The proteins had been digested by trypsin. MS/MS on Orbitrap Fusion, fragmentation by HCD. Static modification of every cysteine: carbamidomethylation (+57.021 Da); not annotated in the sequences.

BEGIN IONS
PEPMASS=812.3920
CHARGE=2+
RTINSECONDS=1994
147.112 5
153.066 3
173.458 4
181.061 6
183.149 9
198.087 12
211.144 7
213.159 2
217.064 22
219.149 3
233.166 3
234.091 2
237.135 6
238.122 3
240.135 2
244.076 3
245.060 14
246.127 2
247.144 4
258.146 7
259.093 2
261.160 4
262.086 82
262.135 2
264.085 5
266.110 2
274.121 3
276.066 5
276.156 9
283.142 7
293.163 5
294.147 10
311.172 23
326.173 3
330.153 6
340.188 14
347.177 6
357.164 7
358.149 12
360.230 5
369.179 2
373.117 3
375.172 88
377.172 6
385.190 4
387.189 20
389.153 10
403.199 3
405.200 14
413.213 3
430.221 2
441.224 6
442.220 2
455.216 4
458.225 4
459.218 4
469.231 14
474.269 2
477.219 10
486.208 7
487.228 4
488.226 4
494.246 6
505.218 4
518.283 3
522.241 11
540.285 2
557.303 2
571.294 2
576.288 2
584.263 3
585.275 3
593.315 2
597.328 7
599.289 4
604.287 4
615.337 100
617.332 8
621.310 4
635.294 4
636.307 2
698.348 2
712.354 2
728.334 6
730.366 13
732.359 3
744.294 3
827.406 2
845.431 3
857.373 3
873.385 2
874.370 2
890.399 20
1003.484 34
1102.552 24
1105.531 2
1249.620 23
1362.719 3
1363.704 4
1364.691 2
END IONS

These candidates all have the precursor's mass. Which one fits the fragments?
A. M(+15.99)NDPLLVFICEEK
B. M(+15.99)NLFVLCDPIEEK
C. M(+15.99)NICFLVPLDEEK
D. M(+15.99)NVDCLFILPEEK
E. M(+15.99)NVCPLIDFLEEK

B
A count of matched b and y ions gives 5 for A, 15 for B, 8 for C, 6 for D and 6 for E.

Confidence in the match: 99%
Ion assignments:
  147.11 y(1)
  183.15 PI-CO internal
  198.09 b(2)-CH4SO
  211.14 PI internal
  213.16 VL internal
  219.15 FV-CO internal
  233.17 LF-CO internal
  234.09 a(2)
  244.08 b(2)-H2O
  245.06 b(2)-NH3
  246.13 LC-CO internal
  247.14 FV internal
  258.15 y(2)-H2O
  259.09 EE internal
  261.16 LF internal
  262.09 b(2)
  274.12 LC internal
  276.07 CD internal
  276.16 y(2)
  311.17 b(3)-CH4SO
  326.17 DPI internal
  340.19 PIE internal
  347.18 a(3)
  357.16 b(3)-H2O
  358.15 b(3)-NH3
  360.23 LFV internal
  373.12 CDP internal
  375.17 b(3)
  387.19 y(3)-H2O
  389.15 LCD internal
  405.20 y(3)
  455.22 DPIE internal
  469.23 PIEE internal
  494.25 a(4)
  505.22 b(4)-NH3
  518.28 y(4)
  522.24 b(4)
  593.32 a(5)
  597.33 y(5)-H2O
  604.29 b(5)-NH3
  615.34 y(5)
  621.31 b(5)
  712.35 y(6)-H2O
  730.37 y(6)
  890.40 y(7)
  1003.48 y(8)
  1102.55 y(9)
  1249.62 y(10)
  1362.72 y(11)